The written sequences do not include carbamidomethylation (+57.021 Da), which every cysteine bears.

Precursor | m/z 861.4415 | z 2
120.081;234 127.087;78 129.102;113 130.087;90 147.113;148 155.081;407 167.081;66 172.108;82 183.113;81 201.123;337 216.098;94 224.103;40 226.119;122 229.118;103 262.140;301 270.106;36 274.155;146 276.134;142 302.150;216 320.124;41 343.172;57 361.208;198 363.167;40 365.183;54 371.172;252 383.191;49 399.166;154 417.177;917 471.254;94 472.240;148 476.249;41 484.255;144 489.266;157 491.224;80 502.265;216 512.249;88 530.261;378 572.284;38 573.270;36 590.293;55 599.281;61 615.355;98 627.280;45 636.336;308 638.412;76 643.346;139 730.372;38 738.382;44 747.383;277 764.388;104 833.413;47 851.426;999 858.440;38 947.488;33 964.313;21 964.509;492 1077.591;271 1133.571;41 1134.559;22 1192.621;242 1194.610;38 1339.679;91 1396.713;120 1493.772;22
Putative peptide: DLPGFDLISQFQVDK (prob. 99%)
Modifications: none
Monoisotopic mass: 1720.8672 Da
Backbone bonds with an ion: 13 of 14
Source protein: Collagen alpha-1(IX) chain (COL9A1, P20849)
Order not shown by the fragments: D1-L2
Peaks accounted for:
| m/z | ion |
|---|---|
| 147.113 | y1 +K |
| 262.140 | y2 +D |
| 361.208 | y3 +V |
| 489.266 | y4 +Q |
| 636.336 | y5 +F |
| 764.388 | y6 +Q |
| 851.426 | y7 +S |
| 964.509 | y8 +I |
| 1077.591 | y9 +L |
| 1192.621 | y10 +D |
| 1339.679 | y11 +F |
| 1396.713 | y12 +G |
| 1493.772 | y13 +P |
| 747.383 | y13^2+ |
| 229.118 | b2 +DL |
| 383.191 | b4 +PG |
| 530.261 | b5 +F |
| 129.102 | y1-H2O |
| 130.087 | y1-NH3 |
| 471.254 | y4-H2O |
| 472.240 | y4-NH3 |
| 833.413 | y7-H2O |
| 947.488 | y8-NH3 |
| 738.382 | y13-H2O^2+ |
| 365.183 | b4-H2O |
| 512.249 | b5-H2O |
| 627.280 | b6-H2O |
| 201.123 | a2 |
| 502.265 | a5 |
| 127.087 | internal PG-CO |
| 155.081 | internal PG |
| 216.098 | internal SQ |
| 276.134 | internal QF |
| 302.150 | internal PGF |
| 320.124 | internal GFD |
| 363.167 | internal SQF |
| 417.177 | internal PGFD |
| 476.249 | internal ISQF |
| 491.224 | internal SQFQ |
| 643.346 | internal PGFDLI |
| 120.081 | imm F |

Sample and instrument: Sample origin: Homo sapiens. The method of fragmentation was HCD.